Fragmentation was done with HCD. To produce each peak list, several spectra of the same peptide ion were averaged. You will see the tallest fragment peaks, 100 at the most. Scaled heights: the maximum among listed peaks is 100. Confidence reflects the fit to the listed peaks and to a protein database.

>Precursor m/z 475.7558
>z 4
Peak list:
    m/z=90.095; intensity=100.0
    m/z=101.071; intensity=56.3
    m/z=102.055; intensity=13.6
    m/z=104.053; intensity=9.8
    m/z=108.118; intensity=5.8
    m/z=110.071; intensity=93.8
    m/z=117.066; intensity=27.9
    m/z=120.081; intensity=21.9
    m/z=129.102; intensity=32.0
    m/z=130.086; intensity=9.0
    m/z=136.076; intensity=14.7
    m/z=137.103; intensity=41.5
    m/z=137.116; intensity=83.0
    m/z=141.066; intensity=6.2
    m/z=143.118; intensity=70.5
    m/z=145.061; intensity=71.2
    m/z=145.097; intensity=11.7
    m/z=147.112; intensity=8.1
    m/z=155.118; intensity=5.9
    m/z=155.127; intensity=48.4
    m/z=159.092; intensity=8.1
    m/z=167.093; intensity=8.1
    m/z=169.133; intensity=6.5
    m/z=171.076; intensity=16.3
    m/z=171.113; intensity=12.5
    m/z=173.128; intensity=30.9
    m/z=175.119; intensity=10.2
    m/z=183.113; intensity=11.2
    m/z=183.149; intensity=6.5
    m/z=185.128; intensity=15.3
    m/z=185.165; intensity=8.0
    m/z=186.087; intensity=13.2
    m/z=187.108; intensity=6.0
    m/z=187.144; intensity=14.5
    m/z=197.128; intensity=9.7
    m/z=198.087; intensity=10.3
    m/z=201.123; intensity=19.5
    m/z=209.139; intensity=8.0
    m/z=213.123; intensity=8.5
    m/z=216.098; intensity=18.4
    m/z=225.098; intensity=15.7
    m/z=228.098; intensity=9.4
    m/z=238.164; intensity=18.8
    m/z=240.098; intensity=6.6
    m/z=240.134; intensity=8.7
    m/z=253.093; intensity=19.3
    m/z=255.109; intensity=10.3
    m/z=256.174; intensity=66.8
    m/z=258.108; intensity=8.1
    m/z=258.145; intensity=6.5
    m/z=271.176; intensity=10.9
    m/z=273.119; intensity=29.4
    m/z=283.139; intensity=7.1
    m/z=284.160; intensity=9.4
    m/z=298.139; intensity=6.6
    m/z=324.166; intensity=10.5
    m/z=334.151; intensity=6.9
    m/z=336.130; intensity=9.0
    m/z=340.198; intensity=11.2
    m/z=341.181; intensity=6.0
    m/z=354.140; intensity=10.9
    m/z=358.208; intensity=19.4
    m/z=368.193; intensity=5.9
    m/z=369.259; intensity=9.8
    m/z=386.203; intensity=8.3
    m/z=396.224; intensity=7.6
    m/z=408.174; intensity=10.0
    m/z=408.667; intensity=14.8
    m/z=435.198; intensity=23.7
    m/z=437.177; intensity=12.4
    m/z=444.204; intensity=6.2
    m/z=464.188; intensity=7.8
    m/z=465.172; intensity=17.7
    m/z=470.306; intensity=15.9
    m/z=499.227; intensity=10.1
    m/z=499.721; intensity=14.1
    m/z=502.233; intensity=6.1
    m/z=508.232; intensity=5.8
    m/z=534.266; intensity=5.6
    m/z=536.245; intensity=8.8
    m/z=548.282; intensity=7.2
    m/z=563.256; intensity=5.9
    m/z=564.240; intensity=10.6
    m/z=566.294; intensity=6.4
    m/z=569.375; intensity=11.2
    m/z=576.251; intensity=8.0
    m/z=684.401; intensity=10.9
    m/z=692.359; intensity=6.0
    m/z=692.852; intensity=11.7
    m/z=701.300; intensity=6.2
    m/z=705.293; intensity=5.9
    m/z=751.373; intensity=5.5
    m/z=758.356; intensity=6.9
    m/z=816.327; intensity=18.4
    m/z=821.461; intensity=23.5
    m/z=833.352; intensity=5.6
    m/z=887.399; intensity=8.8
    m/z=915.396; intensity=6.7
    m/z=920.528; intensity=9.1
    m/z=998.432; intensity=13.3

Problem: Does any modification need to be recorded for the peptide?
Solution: Yes, the peptide has a heavy SILAC label on K18.

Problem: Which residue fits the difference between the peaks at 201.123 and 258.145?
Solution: Taking the difference yields 57.022, in agreement with glycine (G), residue mass 57.021.

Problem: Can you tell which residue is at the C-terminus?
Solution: K, lysine.

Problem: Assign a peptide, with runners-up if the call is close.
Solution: ISGAGIQESHVHDVTITK[+8.0142]
Estimated probability: 99%

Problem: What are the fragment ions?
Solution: y(1) = 155.127, y(2) = 256.174, y(3) = 369.259, y(4) = 470.306, y(5) = 569.375, y(6) = 684.401, y(7) = 821.461, y(8) = 920.528, b(2) = 201.123, b(3) = 258.145, b(5) = 386.203, y(1)-H2O = 137.116, y(2)-H2O = 238.164, y(12)-H2O++ = 692.359, y(12)-NH3++ = 692.852, b(2)-H2O = 183.113, b(3)-H2O = 240.134, b(5)-H2O = 368.193, a(2) = 173.128, a(5) = 358.208, internal-GAG = 186.087, internal-SGA-H2O = 198.087, internal-SGA = 216.098, internal-SGAG = 273.119, internal-SHV = 324.166, internal-ESH-H2O = 336.130, internal-ESH = 354.140, immonium Q = 101.071, immonium E = 102.055, immonium H = 110.071